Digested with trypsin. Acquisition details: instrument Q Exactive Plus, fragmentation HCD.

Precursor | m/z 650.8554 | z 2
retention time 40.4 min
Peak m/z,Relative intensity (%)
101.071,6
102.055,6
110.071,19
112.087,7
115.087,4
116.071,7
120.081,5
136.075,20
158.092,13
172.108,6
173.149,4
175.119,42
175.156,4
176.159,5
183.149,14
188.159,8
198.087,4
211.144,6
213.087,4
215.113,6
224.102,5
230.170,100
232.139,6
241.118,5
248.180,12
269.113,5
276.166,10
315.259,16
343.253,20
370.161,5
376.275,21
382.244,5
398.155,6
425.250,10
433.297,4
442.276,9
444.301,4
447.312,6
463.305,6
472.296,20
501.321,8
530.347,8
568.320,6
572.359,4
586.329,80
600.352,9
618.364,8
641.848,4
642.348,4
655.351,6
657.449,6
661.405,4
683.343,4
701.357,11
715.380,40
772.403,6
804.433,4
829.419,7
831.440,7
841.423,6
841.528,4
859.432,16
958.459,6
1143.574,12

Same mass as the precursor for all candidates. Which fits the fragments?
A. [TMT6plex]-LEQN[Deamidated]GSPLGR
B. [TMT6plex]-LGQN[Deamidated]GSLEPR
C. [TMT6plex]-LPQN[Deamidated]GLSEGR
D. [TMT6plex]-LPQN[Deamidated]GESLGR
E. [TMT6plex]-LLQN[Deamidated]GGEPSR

Answer: A
Matched b and y ions stand at 13 for A, 3 for B, 4 for C, 4 for D and 3 for E.

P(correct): 0.99
Interpreted peaks: imm Q = 101.07; imm E = 102.06; imm R-NH3 = 112.09; y_1-NH3 = 158.09; y_1 = 175.12; internal PL-CO = 183.15; internal PL = 211.14; y_2-NH3 = 215.11; intact tag = 230.17; y_2 = 232.14; a_1 = 315.26; b_1 = 343.25; y_4-NH3 = 425.25; y_4 = 442.28; a_2 = 444.30; b_2 = 472.30; y_6-H2O = 568.32; a_3 = 572.36; y_6 = 586.33; b_3 = 600.35; parent-H2O 2+ = 641.85; parent-NH3 2+ = 642.35; y_7-H2O = 683.34; y_7 = 701.36; b_4 = 715.38; b_5 = 772.40; y_8 = 829.42; a_6 = 831.44; b_6-H2O = 841.42; b_6 = 859.43; y_9 = 958.46